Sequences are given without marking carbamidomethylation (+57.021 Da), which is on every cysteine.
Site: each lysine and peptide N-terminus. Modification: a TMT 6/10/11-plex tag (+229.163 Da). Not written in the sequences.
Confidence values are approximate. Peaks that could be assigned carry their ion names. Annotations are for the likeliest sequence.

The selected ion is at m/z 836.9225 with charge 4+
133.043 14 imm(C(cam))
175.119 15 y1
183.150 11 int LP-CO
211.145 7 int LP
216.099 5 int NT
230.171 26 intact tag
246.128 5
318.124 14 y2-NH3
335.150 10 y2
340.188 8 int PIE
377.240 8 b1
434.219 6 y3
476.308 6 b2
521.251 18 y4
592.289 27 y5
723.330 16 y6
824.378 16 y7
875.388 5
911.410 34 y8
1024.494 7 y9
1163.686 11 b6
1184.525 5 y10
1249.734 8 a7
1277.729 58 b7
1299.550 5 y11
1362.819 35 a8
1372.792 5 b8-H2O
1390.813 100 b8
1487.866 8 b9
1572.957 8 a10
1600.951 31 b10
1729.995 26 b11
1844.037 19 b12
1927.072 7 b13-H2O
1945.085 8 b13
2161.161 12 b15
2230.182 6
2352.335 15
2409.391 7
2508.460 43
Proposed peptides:
1. FVSENKNLPIENTTDCLSTMASVCR (99%)
Elemental formula: C135[13C]8H236N36[15N]2O47S3
Theoretical neutral mass: 3343.6616 Da
Share of listed intensity explained: 88%
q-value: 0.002
Protein: CYFIP-related Rac1 interactor B (CYRIB, Q9NUQ9)
Order not shown by the fragments: S3-K6

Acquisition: The analysed material came from Homo sapiens. Sample conditions: strain: iPSC line with NKX2-1 GFP and SFTPC tdTomato reporters; material: iPSC-derived alveolar epithelial type 2 cells; genotype: doxycycline-inducible KRAS G12D in AAVS1; extract: whole proteome; tmt mix: doxycycline vs vehicle. Protease: trypsin. Measurements were performed with Q Exactive HF-X as the instrument. Fragments with a clear isotope pattern were recalculated as singly charged ions.